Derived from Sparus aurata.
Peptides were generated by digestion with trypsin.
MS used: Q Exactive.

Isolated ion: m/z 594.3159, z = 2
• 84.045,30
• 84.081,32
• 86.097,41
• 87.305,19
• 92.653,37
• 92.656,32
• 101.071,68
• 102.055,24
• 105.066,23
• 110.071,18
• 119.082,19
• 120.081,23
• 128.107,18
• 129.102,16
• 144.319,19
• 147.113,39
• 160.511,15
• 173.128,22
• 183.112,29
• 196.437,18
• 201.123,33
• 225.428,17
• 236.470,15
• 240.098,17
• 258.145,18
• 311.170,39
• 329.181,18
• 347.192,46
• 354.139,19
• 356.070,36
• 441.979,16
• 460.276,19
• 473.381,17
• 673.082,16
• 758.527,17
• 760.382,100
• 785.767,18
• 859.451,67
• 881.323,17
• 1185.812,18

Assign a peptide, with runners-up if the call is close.
VTQVGQDLAEK (secure, 99%)

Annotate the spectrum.
147.113: y1 | 347.192: y3 | 460.276: y4 | 760.382: y7 | 859.451: y8 | 201.123: b2 | 329.181: b3 | 129.102: y1-H2O | 258.145: y2-H2O | 183.112: b2-H2O | 311.170: b3-H2O | 173.128: a2 | 84.045: immonium E-H2O | 84.081: immonium K-NH3 | 86.097: immonium L/I | 101.071: immonium Q | 102.055: immonium E